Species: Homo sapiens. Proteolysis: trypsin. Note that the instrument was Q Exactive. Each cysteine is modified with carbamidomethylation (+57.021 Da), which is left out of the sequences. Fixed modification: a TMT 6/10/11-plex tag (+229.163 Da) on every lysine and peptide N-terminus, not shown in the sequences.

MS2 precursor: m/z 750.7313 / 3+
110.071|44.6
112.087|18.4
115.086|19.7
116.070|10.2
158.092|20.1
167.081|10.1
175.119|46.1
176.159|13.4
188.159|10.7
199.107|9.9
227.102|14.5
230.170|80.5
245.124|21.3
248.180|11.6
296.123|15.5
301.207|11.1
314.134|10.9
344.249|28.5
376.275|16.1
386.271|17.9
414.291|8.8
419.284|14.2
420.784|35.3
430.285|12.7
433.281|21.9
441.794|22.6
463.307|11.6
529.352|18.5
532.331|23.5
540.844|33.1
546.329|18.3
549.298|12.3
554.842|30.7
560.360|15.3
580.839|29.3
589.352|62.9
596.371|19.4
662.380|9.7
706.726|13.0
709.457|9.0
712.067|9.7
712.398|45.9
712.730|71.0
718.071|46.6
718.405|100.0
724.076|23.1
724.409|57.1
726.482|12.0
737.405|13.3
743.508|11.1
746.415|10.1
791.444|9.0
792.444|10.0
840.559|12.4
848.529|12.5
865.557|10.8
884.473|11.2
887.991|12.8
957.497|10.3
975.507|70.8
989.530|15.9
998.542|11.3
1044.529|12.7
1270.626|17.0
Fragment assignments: 718.41 is precursor-98^3+i; 230.17 is tag ion; 975.51 is y9; 589.35 is b9-98^2; 718.07 is precursor-98^3; 175.12 is y1; 554.84 is b8^2; 441.79 is b6^2; 433.28 is b6-17^2; 245.12 is y2-17; 158.09 is y1-17; 596.37 is b4-17; 112.09 is Imm-R-17; 546.33 is b8-17^2; 386.27 is b1; 1270.63 is y12-98; 296.12 is PES-18 internal; 1044.53 is y10-98; 549.30 is y5; 726.48 is b5; 314.13 is PES internal; 865.56 is b6-17; 957.50 is y9-18; 662.38 is y6; 709.46 is b5-17
First choice: RLGGLRPES[Phospho]PESLTSVSR
Assignment confidence: 90%
Molecular formula: C89[13C]4H162N28[15N]O33P | Calculated mass: 2249.1732 Da | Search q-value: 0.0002 | Protein: Coiled-coil domain-containing protein 86 (CCDC86, Q9H6F5) | Position in protein: 10-27 | Neutral mass: 2249.172 Da | Residues the ladder does not order: L2-L5, P7-E8, P10-S12, T14-S17